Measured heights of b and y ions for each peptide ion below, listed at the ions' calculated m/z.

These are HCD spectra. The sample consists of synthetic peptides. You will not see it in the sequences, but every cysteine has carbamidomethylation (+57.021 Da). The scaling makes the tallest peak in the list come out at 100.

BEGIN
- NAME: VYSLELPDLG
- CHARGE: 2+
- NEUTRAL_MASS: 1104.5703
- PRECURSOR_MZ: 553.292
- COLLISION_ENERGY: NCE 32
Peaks
189.123; 49 = y2
263.139; 41 = b2
401.203; 100 = y4
514.287; 30 = y5
592.298; 63 = b5
705.382; 45 = b6
END

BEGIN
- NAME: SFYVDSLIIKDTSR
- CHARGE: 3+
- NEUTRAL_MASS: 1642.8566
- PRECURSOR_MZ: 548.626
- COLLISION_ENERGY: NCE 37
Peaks
175.119; 100 = y1
235.108; 24 = b2
363.199; 17 = y3
473.290; 42 = y8++
478.226; 21 = y4
516.806; 12 = y9++
574.320; 16 = y10++
606.321; 39 = y5
623.854; 10 = y11++
705.385; 12 = y12++
719.405; 74 = y6
832.489; 49 = y7
945.573; 12 = y8
1032.605; 14 = y9
1147.632; 26 = y10
END

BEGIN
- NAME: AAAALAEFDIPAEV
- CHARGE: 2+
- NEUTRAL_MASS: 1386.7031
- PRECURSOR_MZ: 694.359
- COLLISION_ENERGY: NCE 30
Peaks
118.086; 8 = y1
143.081; 6 = b2
214.119; 17 = b3
247.129; 12 = y2
285.156; 25 = b4
318.166; 5 = y3
398.240; 26 = b5
415.219; 100 = y4
469.277; 18 = b6
528.303; 5 = y5
598.320; 19 = b7
745.388; 9 = b8
790.398; 4 = y7
860.415; 35 = b9
973.499; 14 = b10
END

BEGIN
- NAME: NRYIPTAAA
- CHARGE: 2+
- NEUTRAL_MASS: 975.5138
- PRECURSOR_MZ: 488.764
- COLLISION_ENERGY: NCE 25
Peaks
161.092; 41 = y2
232.129; 7 = y3
271.151; 1 = b2
322.679; 3 = b5++
333.177; 1 = y4
373.203; 9 = b6++
408.722; 39 = b7++
430.230; 36 = y5
434.215; 2 = b3
444.240; 38 = b8++
543.314; 1 = y6
547.299; 59 = b4
644.352; 1 = b5
745.399; 34 = b6
816.436; 100 = b7
887.473; 10 = b8
END

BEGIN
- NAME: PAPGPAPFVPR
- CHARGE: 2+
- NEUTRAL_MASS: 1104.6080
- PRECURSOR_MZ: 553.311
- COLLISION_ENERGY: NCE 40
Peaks
169.097; 41 = b2
175.119; 24 = y1
266.150; 3 = b3
272.172; 16 = y2
308.184; 56 = y5++
323.171; 23 = b4
343.703; 4 = y6++
371.240; 5 = y3
392.229; 16 = y7++
420.224; 1 = b5
420.740; 3 = y8++
469.266; 14 = y9++
491.261; 2 = b6
504.785; 1 = y10++
518.309; 10 = y4
615.361; 100 = y5
686.398; 16 = y6
783.451; 26 = y7
840.473; 51 = y8
937.525; 29 = y9
1008.562; 3 = y10
END

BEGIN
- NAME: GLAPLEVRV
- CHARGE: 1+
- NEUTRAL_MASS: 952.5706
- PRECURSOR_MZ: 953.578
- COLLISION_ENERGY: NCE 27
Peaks
242.150; 4 = b3
274.187; 8 = y2
373.256; 100 = y3
581.329; 11 = b6
680.398; 18 = b7
712.435; 17 = y6
783.472; 5 = y7
836.499; 36 = b8
896.556; 5 = y8
END

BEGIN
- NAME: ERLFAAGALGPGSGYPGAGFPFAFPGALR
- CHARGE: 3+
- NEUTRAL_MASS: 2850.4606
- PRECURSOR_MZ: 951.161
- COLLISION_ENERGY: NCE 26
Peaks
175.119; 3 = y1
257.161; 1 = y5++
286.151; 1 = b2
288.203; 2 = y2
366.214; 1 = y7++
399.235; 1 = b3
408.722; 1 = b8++
416.262; 1 = y4
488.274; 29 = y9++
493.775; 1 = b10++
513.314; 33 = y5
542.301; 1 = b11++
546.303; 3 = b4
561.808; 6 = y10++
570.812; 1 = b12++
614.328; 2 = b13++
617.341; 4 = b5
642.838; 6 = b14++
660.383; 16 = y6
688.378; 7 = b6
702.875; 59 = y14++
724.370; 6 = b15++
731.420; 13 = y7
745.399; 4 = b7
772.896; 1 = b16++
784.406; 4 = y15++
801.407; 3 = b17++
816.436; 11 = b8
836.926; 3 = b18++
856.433; 2 = y17++
865.436; 6 = b19++
878.488; 9 = y8
929.520; 24 = b9
933.470; 7 = y19++
938.971; 5 = b20++
961.981; 5 = y20++
975.541; 100 = y9
986.542; 21 = b10
1018.523; 1 = y21++
1061.031; 1 = b22++
1096.550; 1 = b23++
1122.609; 6 = y10
1140.616; 3 = b12
1179.631; 18 = y11
1227.648; 2 = b13
1250.668; 3 = y12
1284.670; 10 = b14
1307.690; 6 = y13
1404.742; 42 = y14
1447.733; 38 = b15
1567.806; 1 = y15
1601.807; 1 = b17
1624.827; 2 = y16
1672.844; 1 = b18
1711.859; 1 = y17
1729.866; 2 = b19
1876.934; 5 = b20
END

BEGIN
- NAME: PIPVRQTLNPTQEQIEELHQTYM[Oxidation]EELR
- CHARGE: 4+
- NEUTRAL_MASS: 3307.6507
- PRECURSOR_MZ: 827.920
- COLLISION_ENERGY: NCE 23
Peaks
175.119; 1 = y1
211.144; 37 = b2
288.203; 3 = y2
308.197; 1 = b3
396.740; 1 = b7++
417.246; 1 = y3
453.282; 2 = b8++
510.303; 5 = b9++
546.288; 1 = y4
558.830; 1 = b10++
609.354; 3 = b11++
611.780; 3 = y9++
612.293; 2 = y14+++
668.322; 1 = y10++
673.383; 1 = b12++
691.425; 1 = b6
693.324; 1 = y5
697.993; 1 = y16+++
731.676; 1 = y17+++
732.843; 2 = y11++
737.904; 1 = b13++
742.062; 1 = b19+++
764.027; 12 = y18+++
792.473; 1 = b7
797.364; 4 = y12++
801.934; 1 = b14++
802.041; 3 = y19+++
818.431; 1 = b21+++
853.906; 3 = y13++
856.387; 1 = y6
858.476; 1 = b15++
905.557; 2 = b8
917.936; 2 = y14++
957.435; 2 = y7
968.138; 1 = y23+++
982.457; 6 = y15++
987.518; 1 = b17++
1001.161; 1 = y24+++
1007.826; 1 = b25+++
1019.600; 7 = b9
1033.512; 100 = y25+++
1044.060; 1 = b18++
1046.486; 8 = y16++
1071.207; 1 = y26+++
1085.493; 3 = y8
1097.010; 2 = y17++
1145.536; 8 = y18++
1202.558; 2 = y19++
1217.700; 1 = b11
1222.552; 2 = y9
1309.624; 1 = y21++
1335.636; 1 = y10
1345.759; 1 = b12
1464.679; 1 = y11
1593.721; 1 = y12
END

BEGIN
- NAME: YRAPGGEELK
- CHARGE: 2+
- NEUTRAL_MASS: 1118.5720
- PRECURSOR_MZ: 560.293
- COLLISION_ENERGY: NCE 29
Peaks
147.113; 38 = y1
260.197; 41 = y2
320.172; 6 = b2
366.177; 6 = b7++
389.239; 5 = y3
391.209; 5 = b3
400.711; 1 = y8++
430.698; 10 = b8++
478.762; 2 = y9++
487.241; 2 = b9++
518.282; 1 = y4
545.283; 2 = b5
575.304; 1 = y5
602.305; 3 = b6
632.325; 2 = y6
729.378; 9 = y7
731.347; 24 = b7
800.415; 11 = y8
860.390; 100 = b8
973.474; 37 = b9
END

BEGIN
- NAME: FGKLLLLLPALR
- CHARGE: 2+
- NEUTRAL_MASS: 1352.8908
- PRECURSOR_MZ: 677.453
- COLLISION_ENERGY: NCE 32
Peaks
175.119; 13 = y1
333.192; 25 = b3
446.276; 62 = b4
456.293; 49 = y4
559.360; 28 = b5
569.377; 46 = y5
575.408; 8 = y10++
672.444; 23 = b6
682.461; 71 = y6
785.528; 11 = b7
795.545; 95 = y7
908.629; 100 = y8
1021.713; 53 = y9
END

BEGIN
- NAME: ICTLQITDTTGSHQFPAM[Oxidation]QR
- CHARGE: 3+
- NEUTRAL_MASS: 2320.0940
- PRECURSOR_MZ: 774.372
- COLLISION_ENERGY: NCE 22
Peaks
274.122; 64 = b2
375.170; 26 = b3
488.254; 10 = b4
587.775; 4 = y10++
616.312; 15 = b5
618.303; 15 = y5
638.299; 3 = y11++
688.822; 9 = y12++
729.396; 13 = b6
746.336; 15 = y13++
765.371; 31 = y6
796.860; 57 = y14++
853.402; 58 = y15++
893.430; 6 = y7
917.431; 59 = y16++
973.973; 31 = y17++
1024.497; 100 = y18++
1104.512; 11 = y19++
END

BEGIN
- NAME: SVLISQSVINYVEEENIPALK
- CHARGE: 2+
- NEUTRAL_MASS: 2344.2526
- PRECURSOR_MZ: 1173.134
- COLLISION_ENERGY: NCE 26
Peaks
147.113; 3 = y1
187.108; 7 = b2
260.197; 5 = y2
300.192; 36 = b3
331.234; 3 = y3
413.276; 13 = b4
428.287; 100 = y4
500.308; 5 = b5
541.371; 5 = y5
628.366; 7 = b6
655.414; 7 = y6
715.398; 7 = b7
784.456; 6 = y7
814.467; 6 = b8
913.499; 8 = y8
927.551; 4 = b9
966.999; 1 = y17++
1023.541; 2 = y18++
1041.594; 2 = b10
1042.542; 19 = y9
1141.610; 17 = y10
1204.657; 7 = b11
1303.726; 2 = b12
1304.673; 13 = y11
1418.716; 30 = y12
1432.768; 1 = b13
1531.800; 27 = y13
1630.869; 7 = y14
1690.853; 1 = b15
1717.901; 11 = y15
1845.959; 2 = y16
1917.980; 4 = b17
1932.991; 7 = y17
END

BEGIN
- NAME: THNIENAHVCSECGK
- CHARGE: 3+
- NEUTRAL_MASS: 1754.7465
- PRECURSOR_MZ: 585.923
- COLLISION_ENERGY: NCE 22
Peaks
204.134; 2 = y2
239.114; 33 = b2
353.157; 2 = b3
364.165; 4 = y3
420.173; 1 = y7++
459.215; 9 = b8++
466.241; 1 = b4
488.702; 2 = y8++
493.208; 1 = y4
508.749; 7 = b9++
580.240; 25 = y5
581.242; 5 = y10++
645.764; 9 = y11++
696.802; 2 = b12++
702.306; 15 = y12++
740.270; 10 = y6
759.327; 100 = y13++
839.339; 8 = y7
END

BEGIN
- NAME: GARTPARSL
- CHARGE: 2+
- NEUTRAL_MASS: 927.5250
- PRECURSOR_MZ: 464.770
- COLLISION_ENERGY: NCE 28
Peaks
129.066; 23 = b2
132.102; 93 = y1
219.134; 47 = y2
285.167; 45 = b3
355.706; 100 = b7++
386.215; 38 = b4
399.222; 41 = b8++
543.325; 83 = y5
644.373; 85 = y6
END